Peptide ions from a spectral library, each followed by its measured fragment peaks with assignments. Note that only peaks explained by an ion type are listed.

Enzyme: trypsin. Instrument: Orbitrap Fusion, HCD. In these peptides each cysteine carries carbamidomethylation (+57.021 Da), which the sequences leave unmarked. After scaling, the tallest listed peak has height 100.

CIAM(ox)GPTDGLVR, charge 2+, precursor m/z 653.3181
133.043=12% = a1;
158.092=5% = y1-17;
175.118=29% = y1;
246.127=100% = a2;
270.181=10% = int GLV;
274.122=28% = b2;
274.187=6% = y2;
332.163=9% = int IAM(ox);
345.159=20% = b3;
444.293=22% = y4;
757.419=17% = y7;
814.441=47% = y8;
897.476=15% = y9-64;
961.474=17% = y9;
968.514=34% = y10-64;
1032.513=33% = y10
Match confidence: 0.99

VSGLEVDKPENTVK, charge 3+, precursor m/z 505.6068
129.102=100% = y1-18;
130.086=37% = y1-17;
147.113=56% = y1;
159.113=44% = a2;
169.097=10% = b2-18;
187.107=29% = b2;
226.118=22% = b3-18;
240.134=11% = int SGL-18;
244.129=17% = b3;
246.181=12% = y2;
258.145=21% = int SGL;
300.155=13% = int GLE;
387.187=20% = int SGLE;
515.279=11% = y9(2+);
579.802=13% = y10(2+);
636.340=13% = y11(2+);
664.855=27% = y12(2+);
687.366=40% = y6;
708.371=59% = y13(2+);
815.460=20% = y7;
930.485=26% = y8;
1029.552=14% = y9
Match confidence: 0.99

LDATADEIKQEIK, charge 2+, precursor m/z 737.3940
129.102=61% = y1-18;
130.086=44% = y1-17;
145.097=13% = int AT-28;
147.112=84% = y1;
155.081=9% = int AT-18;
159.076=11% = int DA-28;
173.092=20% = int AT;
187.071=13% = int DA;
201.123=39% = a2;
215.139=22% = int EI-28;
229.118=100% = b2;
242.186=9% = y2-18;
243.134=8% = int EI;
258.108=11% = int QE;
260.197=58% = y2;
270.108=18% = int DAT-18;
288.119=22% = int DAT;
300.155=49% = b3;
359.156=14% = int DATA;
371.193=10% = int QEI;
371.229=14% = y3-18;
383.192=25% = b4-18;
386.204=12% = int KQE;
389.239=13% = y3;
401.203=19% = b4;
454.229=8% = b5-18;
499.287=28% = y4-18;
500.274=9% = y4-17;
517.298=33% = y4;
537.295=19% = y9(2+);
587.819=27% = y10(2+);
614.329=8% = y11-18(2+);
623.337=41% = y11(2+);
645.393=46% = y5;
680.850=23% = y12(2+);
716.309=8% = b7;
728.386=9% = prec-18(2+);
758.477=33% = y6;
887.519=35% = y7;
985.524=19% = y8-17;
1002.545=74% = y8;
1073.582=80% = y9;
1174.630=35% = y10;
1214.587=22% = b11;
1245.666=22% = y11;
1360.689=10% = y12
Match confidence: 0.99

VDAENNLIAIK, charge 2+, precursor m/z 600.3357
129.102=80% = y1-18;
130.086=48% = y1-17;
147.113=100% = y1;
187.107=79% = a2;
215.102=82% = b2;
258.145=37% = a3;
260.197=27% = y2;
286.140=38% = b3;
331.234=58% = y3;
444.318=24% = y4;
785.487=44% = y7;
914.528=29% = y8;
985.566=58% = y9;
1035.545=18% = b10-18;
1100.593=49% = y10
Match confidence: 0.99